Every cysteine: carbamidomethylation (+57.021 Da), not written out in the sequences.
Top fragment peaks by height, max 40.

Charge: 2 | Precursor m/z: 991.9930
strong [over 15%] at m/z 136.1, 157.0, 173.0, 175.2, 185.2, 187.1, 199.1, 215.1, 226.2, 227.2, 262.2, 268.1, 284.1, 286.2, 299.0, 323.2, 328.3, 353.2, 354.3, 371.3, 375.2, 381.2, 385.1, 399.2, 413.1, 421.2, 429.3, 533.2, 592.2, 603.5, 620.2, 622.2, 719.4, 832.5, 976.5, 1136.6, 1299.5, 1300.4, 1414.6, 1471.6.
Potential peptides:
- LATLLGDYCGSLGEGTISR (0.99)
Calculated monoisotopic mass: 1981.9779 Da; Species: Homo sapiens; Observed mass: 1981.971 Da; Residues the ladder does not order: L1-A2, G10-S11, G13-E14, G15-T16
What each peak is: 175.2 y1, 262.2 y2, 375.2 y3, 533.2 y5, 719.4 y7, 832.5 y8, 976.5 y10, 1136.6 y11, 1299.5 y12, 1414.6 y13, 1471.6 y14, 185.2 b2, 286.2 b3, 399.2 b4, 268.1 b3-H2O, 381.2 b4-H2O, 371.3 a4, 157.0 a2 or y1-H2O, 136.1 Imm-Y, 1300.4 y12 13C

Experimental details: Biological source: Homo sapiens. Sample conditions: run type: fraction series; strain: HCCLM3; material: cultured cells; health: hepatocellular carcinoma; medium: DMEM with 10% fetal bovine serum; extract: whole-cell lysate tryptic peptides, high-pH reversed-phase fractionated; fraction: 6. Proteolysis was carried out with trypsin. Instrument used: Q Exactive HF. Fragmentation used: HCD. Fragments were measured at unit resolution, so match them within 0.5 m/z.